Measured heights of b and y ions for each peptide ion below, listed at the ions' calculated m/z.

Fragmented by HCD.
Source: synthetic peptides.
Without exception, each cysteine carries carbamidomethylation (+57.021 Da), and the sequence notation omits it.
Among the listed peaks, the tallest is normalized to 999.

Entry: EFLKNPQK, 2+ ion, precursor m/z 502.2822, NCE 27
<pre>
147.11	390 <y1>
277.12	559 <b2>
307.68	160 <y5++>
364.23	320 <y6++>
372.22	450 <y3>
437.76	440 <y7++>
486.27	519 <y4>
614.36	689 <y5>
632.34	150 <b5>
727.45	999 <y6>
857.45	250 <b7>
</pre>

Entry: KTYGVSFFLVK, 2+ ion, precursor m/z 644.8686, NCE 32
<pre>
147.11	999 <y1>
230.15	190 <b2>
246.18	476 <y2>
359.27	190 <y3>
506.33	119 <y4>
740.43	262 <y6>
783.40	333 <b7>
896.52	381 <y8>
930.47	500 <b8>
1043.56	428 <b9>
1059.59	547 <y9>
1142.62	190 <b10>
1160.64	452 <y10>
</pre>

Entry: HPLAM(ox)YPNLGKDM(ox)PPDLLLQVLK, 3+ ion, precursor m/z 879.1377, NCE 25
<pre>
147.11	159 <y1>
235.12	999 <b2>
260.20	149 <y2>
348.20	74 <b3>
359.27	106 <y3>
487.32	85 <y4>
568.36	234 <y10++>
641.88	106 <y11++>
677.33	191 <b12++>
729.34	85 <b6>
750.85	404 <b13++>
763.44	96 <y13++>
791.95	85 <y14++>
799.38	96 <b14++>
826.58	138 <y7>
847.91	85 <b15++>
905.42	138 <b16++>
954.04	181 <y17++>
1018.50	96 <b18++>
1035.57	117 <y18++>
1038.66	117 <y9>
1053.52	138 <b9>
1135.71	446 <y10>
1139.07	74 <b20++>
1144.61	117 <y20++>
1201.15	765 <y21++>
1245.15	96 <b22++>
1249.67	287 <y22++>
1282.74	96 <y11>
1397.77	181 <y12>
</pre>

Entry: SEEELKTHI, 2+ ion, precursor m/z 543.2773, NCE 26
<pre>
132.10	110 <y1>
217.08	989 <b2>
269.16	160 <y2>
346.12	270 <b3>
370.21	200 <y3>
435.24	679 <y7++>
475.17	270 <b4>
477.73	979 <b8++>
498.30	310 <y4>
499.76	300 <y8++>
588.25	100 <b5>
611.39	360 <y5>
740.43	360 <y6>
817.39	140 <b7>
869.47	999 <y7>
954.45	270 <b8>
</pre>

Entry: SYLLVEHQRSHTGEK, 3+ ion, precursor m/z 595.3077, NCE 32
<pre>
147.11	159 <y1>
251.10	634 <b2>
276.16	32 <y2>
333.18	95 <y3>
364.19	238 <b3>
434.22	143 <y4>
471.74	32 <y8++>
477.27	32 <b4>
540.27	222 <y9++>
571.28	32 <y5>
604.79	317 <y10++>
654.33	761 <y11++>
658.32	48 <y6>
710.87	967 <y12++>
767.41	999 <y13++>
814.42	48 <y7>
819.41	32 <b14++>
848.94	48 <y14++>
942.48	63 <y8>
1079.53	48 <y9>
1208.58	32 <y10>
</pre>

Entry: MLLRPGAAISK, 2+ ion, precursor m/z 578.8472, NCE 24
<pre>
147.11	416 <y1>
234.14	916 <y2>
245.13	166 <b2>
347.23	125 <y3>
405.74	83 <b8++>
418.27	42 <y4>
462.28	125 <b9++>
505.79	166 <b10++>
514.32	250 <b4>
643.38	208 <y7>
739.43	83 <b7>
810.47	458 <b8>
912.56	83 <y9>
923.55	999 <b9>
1010.58	458 <b10>
</pre>

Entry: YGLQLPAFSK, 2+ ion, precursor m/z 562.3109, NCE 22
<pre>
147.11	40 <y1>
221.09	280 <b2>
234.14	130 <y2>
334.18	280 <b3>
381.21	60 <y3>
395.73	50 <y7++>
452.27	410 <y8++>
462.23	350 <b4>
480.78	40 <y9++>
549.30	999 <y5>
575.32	340 <b5>
662.39	669 <y6>
672.37	10 <b6>
743.41	20 <b7>
790.45	599 <y7>
890.48	70 <b8>
903.53	120 <y8>
960.55	250 <y9>
977.51	20 <b9>
</pre>

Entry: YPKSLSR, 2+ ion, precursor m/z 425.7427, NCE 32
<pre>
175.12	450 <y1>
261.12	70 <b2>
262.15	60 <y2>
295.68	160 <y5++>
344.21	959 <y6++>
375.24	140 <y3>
462.27	999 <y4>
590.36	799 <y5>
687.41	529 <y6>
</pre>

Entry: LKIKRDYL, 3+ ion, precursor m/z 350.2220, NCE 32
<pre>
132.10	180 <y1>
242.19	70 <b2>
295.17	40 <y2>
347.70	50 <y5++>
377.75	60 <b6++>
404.24	100 <y6++>
459.28	40 <b7++>
468.29	190 <y7++>
566.29	150 <y4>
694.39	999 <y5>
754.49	10 <b6>
807.47	490 <y6>
</pre>

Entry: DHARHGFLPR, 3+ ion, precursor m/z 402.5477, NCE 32
<pre>
175.12	280 <y1>
240.62	20 <b4++>
253.09	290 <b2>
272.17	210 <y2>
309.15	20 <b5++>
324.13	30 <b3>
337.66	50 <b6++>
363.71	140 <y6++>
385.26	140 <y3>
411.19	30 <b7++>
441.76	100 <y7++>
467.74	10 <b8++>
477.28	999 <y8++>
480.23	60 <b4>
532.32	130 <y4>
545.80	40 <y9++>
589.35	340 <y5>
674.31	20 <b6>
726.40	130 <y6>
821.38	20 <b7>
</pre>

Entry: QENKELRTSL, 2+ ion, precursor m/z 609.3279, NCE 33
<pre>
132.10	60 <y1>
219.13	70 <y2>
258.11	120 <b2>
320.18	30 <y3>
372.15	30 <b3>
423.76	110 <y7++>
449.74	20 <b7++>
476.28	300 <y4>
480.78	230 <y8++>
500.26	40 <b8++>
543.78	340 <b9++>
545.30	40 <y9++>
589.37	869 <y5>
718.41	999 <y6>
846.50	330 <y7>
898.47	20 <b7>
960.55	769 <y8>
1089.59	110 <y9>
</pre>

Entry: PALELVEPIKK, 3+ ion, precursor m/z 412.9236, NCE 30
<pre>
147.11	110 <y1>
169.10	220 <b2>
243.18	300 <y4++>
275.21	420 <y2>
282.18	300 <b3>
388.29	110 <y3>
411.22	839 <b4>
478.29	50 <y8++>
485.34	999 <y4>
524.31	899 <b5>
614.39	230 <y5>
623.38	200 <b6>
713.46	100 <y6>
826.54	80 <y7>
</pre>

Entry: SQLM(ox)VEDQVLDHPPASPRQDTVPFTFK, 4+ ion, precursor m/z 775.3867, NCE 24
<pre>
147.11	45 <y1>
216.10	999 <b2>
329.18	272 <b3>
476.22	182 <b4>
563.30	45 <y15+++>
575.29	91 <b5>
685.02	45 <y18+++>
760.73	91 <y20+++>
795.92	45 <y14++>
799.07	182 <y21+++>
842.09	500 <y22+++>
844.44	318 <y15++>
875.11	681 <y23+++>
912.97	136 <y16++>
924.12	590 <y24+++>
961.82	818 <y25+++>
970.49	45 <y17++>
</pre>

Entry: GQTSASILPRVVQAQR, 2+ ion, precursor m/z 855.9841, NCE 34
<pre>
175.12	999 <y1>
186.09	599 <b2>
287.14	166 <b3>
374.17	67 <b4>
374.21	111 <y3>
445.20	78 <b5>
477.29	178 <y8++>
502.27	133 <y4>
532.24	78 <b6>
533.83	200 <y9++>
601.34	67 <y5>
633.89	78 <y11++>
669.40	89 <y12++>
700.41	166 <y6>
712.92	155 <y13++>
763.44	178 <y14++>
953.56	111 <y8>
1066.65	78 <y9>
1266.76	67 <y11>
1337.75	111 <b13>
1408.79	166 <b14>
1536.85	255 <b15>
</pre>